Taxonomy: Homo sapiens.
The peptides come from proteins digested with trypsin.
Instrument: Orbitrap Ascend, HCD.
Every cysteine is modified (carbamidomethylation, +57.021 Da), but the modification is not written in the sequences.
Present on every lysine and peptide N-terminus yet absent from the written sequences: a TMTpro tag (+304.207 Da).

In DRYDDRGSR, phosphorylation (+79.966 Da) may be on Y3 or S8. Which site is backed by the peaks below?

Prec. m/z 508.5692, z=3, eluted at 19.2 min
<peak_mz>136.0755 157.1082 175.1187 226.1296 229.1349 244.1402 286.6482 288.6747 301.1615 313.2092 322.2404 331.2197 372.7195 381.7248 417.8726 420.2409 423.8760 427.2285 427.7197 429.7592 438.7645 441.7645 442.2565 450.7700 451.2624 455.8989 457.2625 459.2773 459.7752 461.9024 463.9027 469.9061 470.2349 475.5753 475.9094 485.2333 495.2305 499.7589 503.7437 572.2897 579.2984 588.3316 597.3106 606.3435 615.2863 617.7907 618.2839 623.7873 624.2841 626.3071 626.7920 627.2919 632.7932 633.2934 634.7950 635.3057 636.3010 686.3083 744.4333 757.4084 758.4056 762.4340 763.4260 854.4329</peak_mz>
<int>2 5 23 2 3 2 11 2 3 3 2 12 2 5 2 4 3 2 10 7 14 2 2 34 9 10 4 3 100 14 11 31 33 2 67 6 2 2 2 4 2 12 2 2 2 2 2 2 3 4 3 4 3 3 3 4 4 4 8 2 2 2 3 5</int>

So it is S8: DRYDDRGS[Phospho]R. The evidence from b4^2+ at 427.7197, b5^2+ at 485.2333 and b4 at 854.4329 fits S8 and not Y3.

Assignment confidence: confident
Explained peaks:
136.0755  immonium Y
157.1082  y1-H2O
175.1187  y1
229.1349  y4-H3PO4^2+
244.1402  y2-H3PO4
286.6482  y5-H3PO4^2+
288.6747  b2^2+
301.1615  y3-H3PO4
420.2409  b1
427.7197  b4^2+
457.2625  y4-H3PO4
475.9094  parent-H3PO4^3+
485.2333  b5^2+
503.7437  y8-H3PO4^2+
572.2897  y5-H3PO4
626.3071  b8-H3PO4^2+
854.4329  b4